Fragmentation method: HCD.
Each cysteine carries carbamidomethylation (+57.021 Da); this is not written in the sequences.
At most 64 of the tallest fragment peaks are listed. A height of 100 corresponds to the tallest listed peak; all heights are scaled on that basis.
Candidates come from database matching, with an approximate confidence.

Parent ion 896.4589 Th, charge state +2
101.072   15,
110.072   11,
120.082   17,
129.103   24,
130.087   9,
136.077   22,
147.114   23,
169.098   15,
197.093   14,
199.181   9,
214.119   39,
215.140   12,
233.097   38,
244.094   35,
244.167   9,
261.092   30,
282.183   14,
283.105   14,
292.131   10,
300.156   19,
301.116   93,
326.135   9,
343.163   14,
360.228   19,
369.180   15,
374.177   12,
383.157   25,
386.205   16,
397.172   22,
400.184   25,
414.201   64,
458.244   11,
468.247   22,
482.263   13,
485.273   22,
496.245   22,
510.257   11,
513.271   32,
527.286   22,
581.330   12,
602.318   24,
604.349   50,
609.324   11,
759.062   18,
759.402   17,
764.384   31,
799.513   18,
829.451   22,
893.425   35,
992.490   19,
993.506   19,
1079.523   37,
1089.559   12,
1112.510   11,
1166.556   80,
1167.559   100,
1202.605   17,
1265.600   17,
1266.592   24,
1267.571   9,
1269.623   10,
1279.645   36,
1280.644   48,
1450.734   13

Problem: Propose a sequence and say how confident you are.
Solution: VNEGLISSVECPFGGVK
Posterior probability: 99%

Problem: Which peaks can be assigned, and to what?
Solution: imm(F) = 120.08 | y1-H2O = 129.10 | y1-NH3 = 130.09 | y1 = 147.11 | b2-NH3 = 197.09 | b2 = 214.12 | NEG-H2O internal = 283.11 | EGL internal = 300.16 | NEG internal = 301.12 | b3-NH3 = 326.14 | b3 = 343.16 | y4 = 360.23 | b4-NH3 = 383.16 | b4 = 400.18 | NEGL internal = 414.20 | PFGGV internal = 458.24 | a5 = 485.27 | b5-NH3 = 496.25 | b5 = 513.27 | y6 = 604.35 | b6-NH3 = 609.32 | y7 = 764.38 | y8 = 893.43 | y9 = 992.49 | y10 = 1079.52 | y11 = 1166.56 | y11+i = 1167.56 | y12 = 1279.65 | y12+i = 1280.64

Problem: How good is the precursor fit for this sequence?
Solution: Referenced to the computed m/z of 896.4509, the error is +8.9 ppm.